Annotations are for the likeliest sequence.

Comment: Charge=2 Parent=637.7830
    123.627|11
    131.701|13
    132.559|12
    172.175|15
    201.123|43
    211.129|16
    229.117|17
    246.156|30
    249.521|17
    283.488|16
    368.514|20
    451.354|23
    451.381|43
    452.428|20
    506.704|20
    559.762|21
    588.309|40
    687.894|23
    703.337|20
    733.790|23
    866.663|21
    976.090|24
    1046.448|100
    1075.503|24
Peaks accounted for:
246.156 y2
588.309 y5
703.337 y6
1046.448 y9
229.117 b2
201.123 a2
Best hit: VENNDDLNDAR
Match probability: 90%
Elemental formula: C49H79N17O23
Explained intensity: 41%
Observed mass: 1273.551 Da

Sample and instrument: The biological source of the sample is Arabidopsis thaliana. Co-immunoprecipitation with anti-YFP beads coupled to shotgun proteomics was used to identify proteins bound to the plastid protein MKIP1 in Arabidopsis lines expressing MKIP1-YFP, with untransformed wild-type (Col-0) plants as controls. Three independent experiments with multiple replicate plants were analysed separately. The sample: strain: Col-0; extract: anti-YFP co-immunoprecipitate. Proteolysis was carried out with trypsin. Spectrometer: Q Exactive. Note that fragments of known charge are reported as if singly charged.